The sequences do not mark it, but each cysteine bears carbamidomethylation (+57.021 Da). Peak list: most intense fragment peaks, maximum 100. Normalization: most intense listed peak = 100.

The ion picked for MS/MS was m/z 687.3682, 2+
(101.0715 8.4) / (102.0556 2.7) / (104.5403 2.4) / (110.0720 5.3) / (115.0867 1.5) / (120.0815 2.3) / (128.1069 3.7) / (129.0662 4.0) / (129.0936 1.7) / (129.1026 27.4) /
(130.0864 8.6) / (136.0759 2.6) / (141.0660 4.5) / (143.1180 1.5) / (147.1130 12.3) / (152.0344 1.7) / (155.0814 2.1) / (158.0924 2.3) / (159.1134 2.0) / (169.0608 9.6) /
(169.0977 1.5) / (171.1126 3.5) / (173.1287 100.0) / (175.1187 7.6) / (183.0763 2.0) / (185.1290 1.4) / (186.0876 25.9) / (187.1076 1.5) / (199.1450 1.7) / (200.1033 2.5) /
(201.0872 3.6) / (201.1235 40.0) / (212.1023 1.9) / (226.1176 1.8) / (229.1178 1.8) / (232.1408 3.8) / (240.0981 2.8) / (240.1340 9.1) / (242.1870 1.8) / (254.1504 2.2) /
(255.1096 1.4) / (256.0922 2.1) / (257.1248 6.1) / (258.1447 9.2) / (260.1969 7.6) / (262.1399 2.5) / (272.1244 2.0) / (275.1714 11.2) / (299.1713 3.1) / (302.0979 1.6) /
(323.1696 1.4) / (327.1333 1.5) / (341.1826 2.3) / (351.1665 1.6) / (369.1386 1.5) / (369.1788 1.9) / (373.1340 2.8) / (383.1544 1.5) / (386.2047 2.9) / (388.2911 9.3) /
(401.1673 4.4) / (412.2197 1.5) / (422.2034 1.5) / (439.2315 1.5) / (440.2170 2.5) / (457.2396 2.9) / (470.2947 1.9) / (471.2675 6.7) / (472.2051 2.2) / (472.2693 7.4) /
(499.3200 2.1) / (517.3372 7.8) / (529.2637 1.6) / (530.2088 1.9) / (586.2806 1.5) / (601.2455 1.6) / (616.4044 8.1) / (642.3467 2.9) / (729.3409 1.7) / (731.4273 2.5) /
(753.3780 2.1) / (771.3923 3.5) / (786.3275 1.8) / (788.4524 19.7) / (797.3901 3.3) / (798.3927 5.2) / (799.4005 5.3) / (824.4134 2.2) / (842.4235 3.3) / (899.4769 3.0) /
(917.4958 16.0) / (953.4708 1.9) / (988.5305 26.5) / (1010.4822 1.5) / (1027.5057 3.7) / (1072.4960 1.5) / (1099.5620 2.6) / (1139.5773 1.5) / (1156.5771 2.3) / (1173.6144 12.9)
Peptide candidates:
- SLGQAEGDVEKLK, probability 0.99
Molecular formula: C58H100N16O22
Monoisotopic mass: 1372.7198 Da
Intensity explained: 72%
Cleavages seen: 11 of 12
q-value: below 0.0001
Protein's organism: Bordetella bronchiseptica
Neutral mass: 1372.722 Da
Peak labels: 101.0715 imm. Q; 102.0556 imm. E; 129.1026 y1-18; 130.0864 y1-17; 143.1180 int(LG-28); 147.1130 y1; 158.0924 int(GQ-28); 171.1126 int(LG); 173.1287 a2; 183.0763 int(AE-18); 186.0876 int(GQ); 200.1033 int(QA); 201.0872 int(AE); 201.1235 b2; 229.1178 int(VE); 240.1340 b3-18; 242.1870 y2-18; 257.1248 int(GQA); 258.1447 b3; 260.1969 y2; 272.1244 int(GDV); 299.1713 int(LGQ); 302.0979 int(EGD); 369.1788 b4-17; 373.1340 int(AEGD); 386.2047 b4; 388.2911 y3; 401.1673 int(EGDV); 439.2315 b5-18; 440.2170 b5-17; 457.2396 b5; 470.2947 int(VEKL); 499.3200 y4-18; 517.3372 y4; 586.2806 b6; 616.4044 y5; 731.4273 y6; 788.4524 y7; 899.4769 y8-18; 917.4958 y8; 988.5305 y9; 1099.5620 y10-17; 1156.5771 y11-17; 1173.6144 y11

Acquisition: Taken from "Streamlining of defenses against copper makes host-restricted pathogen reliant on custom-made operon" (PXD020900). Species of origin: Bordetella bronchiseptica. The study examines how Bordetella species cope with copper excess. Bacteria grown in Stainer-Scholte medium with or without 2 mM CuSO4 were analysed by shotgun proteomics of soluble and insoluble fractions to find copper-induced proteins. Experimental condition: material: cells; medium: Stainer-Scholte medium. Proteins were cut into peptides with trypsin. Recorded on Q Exactive.